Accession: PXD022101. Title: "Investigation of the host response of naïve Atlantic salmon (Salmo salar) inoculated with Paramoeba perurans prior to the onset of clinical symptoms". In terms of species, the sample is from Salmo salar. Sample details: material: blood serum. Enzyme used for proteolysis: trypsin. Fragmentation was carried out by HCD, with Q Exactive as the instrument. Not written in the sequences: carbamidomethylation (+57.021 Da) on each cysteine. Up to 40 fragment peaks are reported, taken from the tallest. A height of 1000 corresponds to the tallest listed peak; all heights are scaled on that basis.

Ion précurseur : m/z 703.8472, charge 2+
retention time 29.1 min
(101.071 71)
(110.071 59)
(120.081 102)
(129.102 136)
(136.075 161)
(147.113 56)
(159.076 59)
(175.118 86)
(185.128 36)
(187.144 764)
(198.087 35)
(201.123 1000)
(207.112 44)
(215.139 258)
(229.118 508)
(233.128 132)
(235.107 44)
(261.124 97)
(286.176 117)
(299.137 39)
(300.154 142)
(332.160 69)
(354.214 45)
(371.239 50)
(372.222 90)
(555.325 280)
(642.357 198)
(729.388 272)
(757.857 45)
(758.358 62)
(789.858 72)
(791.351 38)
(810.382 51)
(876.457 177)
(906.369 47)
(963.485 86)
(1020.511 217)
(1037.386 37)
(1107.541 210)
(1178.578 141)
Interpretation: DIASGSFSSPSPVR
P(correct): 99%
Other contenders: none found
Molecular formula: C60H95N17O22 | Theoretical neutral mass: 1405.6838 Da | Mass error: -2.8 ppm | Matched intensity: 60% | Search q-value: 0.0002 | Order not fixed by the main ion series: D1-I2, P10-S11, P12-V13
Interpreted peaks: {"201.123": "a2", "229.118": "b2", "555.325": "y5", "729.388": "y7", "1020.511": "y10", "1107.541": "y11", "642.357": "y6", "876.457": "y8", "300.154": "b3", "1178.578": "y12", "120.081": "immonium F", "175.118": "y1", "963.485": "y9", "159.076": "int AS", "371.239": "y3", "354.214": "y3-NH3", "235.107": "int SF", "207.112": "int SF-CO", "185.128": "int IA"}